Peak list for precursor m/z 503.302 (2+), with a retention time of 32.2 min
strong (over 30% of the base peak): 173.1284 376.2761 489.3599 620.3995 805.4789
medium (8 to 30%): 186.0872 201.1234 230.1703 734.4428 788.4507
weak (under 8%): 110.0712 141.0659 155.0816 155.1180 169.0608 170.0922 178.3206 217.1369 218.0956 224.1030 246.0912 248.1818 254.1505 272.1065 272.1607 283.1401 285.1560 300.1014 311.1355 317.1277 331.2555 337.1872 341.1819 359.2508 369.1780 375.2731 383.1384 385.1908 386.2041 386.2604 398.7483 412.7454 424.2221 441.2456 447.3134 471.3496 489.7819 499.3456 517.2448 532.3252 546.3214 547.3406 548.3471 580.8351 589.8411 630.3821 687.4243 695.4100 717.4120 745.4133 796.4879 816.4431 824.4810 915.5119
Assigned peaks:
- y1 +K(tmt), 376.28
- y2 +I, 489.36
- y3 +M, 620.40
- y4 +N, 734.44
- y5 +A, 805.48
- b2 +TV, 201.12
- b3 +A, 272.16
- b4 +N, 386.20
- b5 +M, 517.24
- y1-NH3, 359.25
- y2-H2O, 471.35
- y4-NH3, 717.41
- y5-NH3, 788.45
- b3-H2O, 254.15
- b4-NH3, 369.18
- a2, 173.13
- AN internal, 186.09
- NM-CO internal, 218.10
- NM internal, 246.09
- VAN internal, 285.16
- ANM internal, 317.13
- cleaved tag, 230.17
Peptide candidates: {"TVANMIK(tmt)": "probable, 95%"}
PTMs: a TMT 6/10/11-plex tag on K7; Intensity explained: 78%; Bond coverage: 5 of 6; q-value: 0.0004

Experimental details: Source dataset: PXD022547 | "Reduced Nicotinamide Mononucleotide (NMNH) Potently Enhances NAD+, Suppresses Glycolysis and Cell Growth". The sample under study is from Homo sapiens. Sample details: material: cultured cells. Proteolysis: trypsin. Which instrument and fragmentation? Orbitrap Fusion Lumos and HCD.